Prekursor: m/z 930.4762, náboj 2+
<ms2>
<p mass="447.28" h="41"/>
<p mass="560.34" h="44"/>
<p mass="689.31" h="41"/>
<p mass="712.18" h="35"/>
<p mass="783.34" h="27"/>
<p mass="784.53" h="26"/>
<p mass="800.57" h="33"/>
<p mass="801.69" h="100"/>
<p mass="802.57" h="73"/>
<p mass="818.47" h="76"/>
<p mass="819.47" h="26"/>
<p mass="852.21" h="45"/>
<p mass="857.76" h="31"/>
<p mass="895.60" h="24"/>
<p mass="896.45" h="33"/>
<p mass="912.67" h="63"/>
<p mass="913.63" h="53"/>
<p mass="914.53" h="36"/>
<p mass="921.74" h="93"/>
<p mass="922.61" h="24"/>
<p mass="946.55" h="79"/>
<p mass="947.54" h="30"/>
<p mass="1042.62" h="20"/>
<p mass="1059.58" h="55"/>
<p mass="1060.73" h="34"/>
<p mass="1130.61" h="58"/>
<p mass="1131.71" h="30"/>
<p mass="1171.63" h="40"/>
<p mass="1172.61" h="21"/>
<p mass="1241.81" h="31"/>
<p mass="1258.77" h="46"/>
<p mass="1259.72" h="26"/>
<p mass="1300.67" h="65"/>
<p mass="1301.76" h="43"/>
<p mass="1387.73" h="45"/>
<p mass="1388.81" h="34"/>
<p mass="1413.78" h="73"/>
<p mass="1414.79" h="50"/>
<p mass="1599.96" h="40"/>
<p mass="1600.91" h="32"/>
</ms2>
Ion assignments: precursor-H2O 2+ = 921.74, y7 = 946.55, y6 = 818.47, b13 = 1413.78, b12 = 1300.67, y9 = 1130.61, y8 = 1059.58, b13 13C = 1414.79, y10 = 1258.77, y11 = 1387.73, y4 = 560.34, b12 13C = 1301.76, y5 = 689.31, y3 = 447.28, b14 = 1599.96, b11 = 1171.63, y11 13C = 1388.81, y8 13C = 1060.73, b9-H2O = 896.45, b14 2+ = 800.57, b14 13C = 1600.91, y9 13C = 1131.71, y7 13C = 947.54, b8-H2O = 783.34, y10 13C = 1259.72, y6 13C = 819.47, b11 13C = 1172.61, b10 = 1042.62
Assignment: ASVSQEQALKEELWNK (99%)
PTMs: none
Formula: C81H130N22O28
Backbone bonds with an ion: 10 of 15
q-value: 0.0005
Neutral mass: 1858.938 Da
Residues the ladder does not order: A1-Q5, N15-K16

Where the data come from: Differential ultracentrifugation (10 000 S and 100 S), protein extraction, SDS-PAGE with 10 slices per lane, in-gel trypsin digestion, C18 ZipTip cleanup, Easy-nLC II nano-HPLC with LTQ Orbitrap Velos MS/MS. Experimental condition: run type: fraction series; organism: Methanosaeta and Candidatus Velamenicoccus archaeovorus (enrichment culture); material: cells; medium: methanogenic medium with limonene as carbon source; fraction: gel slice 10. The peptides come from proteins digested with trypsin. Precursors were fragmented using CID; instrument: LTQ Orbitrap Velos. Fragment masses are of low resolution, good to about 0.5 m/z.